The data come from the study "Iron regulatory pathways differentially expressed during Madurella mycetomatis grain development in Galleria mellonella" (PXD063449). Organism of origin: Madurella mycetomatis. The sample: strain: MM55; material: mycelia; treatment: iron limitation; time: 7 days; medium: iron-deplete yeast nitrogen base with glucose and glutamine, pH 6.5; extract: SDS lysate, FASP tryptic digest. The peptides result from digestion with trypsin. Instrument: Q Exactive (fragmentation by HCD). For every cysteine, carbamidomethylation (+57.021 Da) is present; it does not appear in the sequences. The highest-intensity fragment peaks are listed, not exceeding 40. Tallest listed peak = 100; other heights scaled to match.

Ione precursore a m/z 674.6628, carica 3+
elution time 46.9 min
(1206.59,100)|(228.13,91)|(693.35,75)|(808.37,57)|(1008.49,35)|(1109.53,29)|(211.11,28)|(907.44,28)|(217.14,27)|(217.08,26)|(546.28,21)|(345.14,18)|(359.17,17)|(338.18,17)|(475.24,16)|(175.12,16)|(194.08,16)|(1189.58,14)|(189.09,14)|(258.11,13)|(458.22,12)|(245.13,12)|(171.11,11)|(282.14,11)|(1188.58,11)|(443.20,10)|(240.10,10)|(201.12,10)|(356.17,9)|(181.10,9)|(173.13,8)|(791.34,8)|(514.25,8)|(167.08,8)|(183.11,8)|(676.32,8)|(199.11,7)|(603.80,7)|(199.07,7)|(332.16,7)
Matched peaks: 175.12 -> y1; 338.18 -> y2; 475.24 -> y3; 546.28 -> y4; 693.35 -> y5; 808.37 -> y6; 907.44 -> y7; 1008.49 -> y8; 1109.53 -> y9; 1206.59 -> y10; 603.80 -> y10^2+; 228.13 -> b2; 359.17 -> b3; 458.22 -> y3-NH3; 676.32 -> y5-NH3; 791.34 -> y6-NH3; 1188.58 -> y10-H2O; 211.11 -> b2-NH3; 171.11 -> int. PT-CO; 173.13 -> int. LS-CO; 181.10 -> int. PT-H2O; 183.11 -> int. LS-H2O; 189.09 -> int. SE-CO; 199.07 -> int. SE-H2O; 199.11 -> int. PT; 201.12 -> int. LS; 217.08 -> int. SE; 217.14 -> int. ML-CO; 240.10 -> int. EQ-H2O; 245.13 -> int. ML; 258.11 -> int. EQ; 332.16 -> int. MLS; 345.14 -> int. SEQ; 514.25 -> int. PTTVD; 1189.58 -> y10-H2O M+1
Top candidate: VQMLSEQPTTVDFAHYR
Confidence: confident
PTMs: none
Monoisotopic mass: 2020.9677 Da
Matched intensity: 94%
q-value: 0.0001
Stretches of unproven order: V1-Q2, L4-Q7